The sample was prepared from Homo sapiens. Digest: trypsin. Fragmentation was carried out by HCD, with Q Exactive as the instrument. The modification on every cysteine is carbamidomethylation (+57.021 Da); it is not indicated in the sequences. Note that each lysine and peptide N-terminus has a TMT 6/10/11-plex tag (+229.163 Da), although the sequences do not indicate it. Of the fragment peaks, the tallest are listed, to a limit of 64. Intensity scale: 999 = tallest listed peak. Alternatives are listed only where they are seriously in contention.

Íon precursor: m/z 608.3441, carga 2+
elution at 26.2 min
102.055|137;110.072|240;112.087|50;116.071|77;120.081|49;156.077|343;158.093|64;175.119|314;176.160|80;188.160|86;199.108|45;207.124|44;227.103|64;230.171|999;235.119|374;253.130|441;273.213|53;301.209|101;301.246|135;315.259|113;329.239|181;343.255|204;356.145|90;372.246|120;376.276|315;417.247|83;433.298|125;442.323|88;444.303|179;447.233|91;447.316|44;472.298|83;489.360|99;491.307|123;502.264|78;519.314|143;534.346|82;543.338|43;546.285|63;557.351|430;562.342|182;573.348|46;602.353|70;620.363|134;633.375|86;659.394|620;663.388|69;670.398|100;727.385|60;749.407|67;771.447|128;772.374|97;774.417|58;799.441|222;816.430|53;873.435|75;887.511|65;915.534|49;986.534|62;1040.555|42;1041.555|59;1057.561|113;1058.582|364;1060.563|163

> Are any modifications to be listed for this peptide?
No reportable modification.

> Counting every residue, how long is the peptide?
The peptide is 8 residues long.

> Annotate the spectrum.
* 102.055 = immonium E
* 112.087 = immonium R-NH3
* 158.093 = y1-NH3
* 175.119 = y1
* 230.171 = tag ion
* 315.259 = a1
* 343.255 = b1
* 417.247 = y3
* 444.303 = b2
* 546.285 = y4
* 670.398 = b4
* 771.447 = a5
* 799.441 = b5
* 873.435 = y7

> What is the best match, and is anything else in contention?
LTPEEIER
Confidence in the match: probable, 95%
Further peaks fit a co-eluting peptide: VLDPEGK (2+, m/z 608.37): y1 376.276, y2 433.298, b2 442.323, b3 557.351, y3 562.342, y4 659.394, y5 774.417, y6 887.511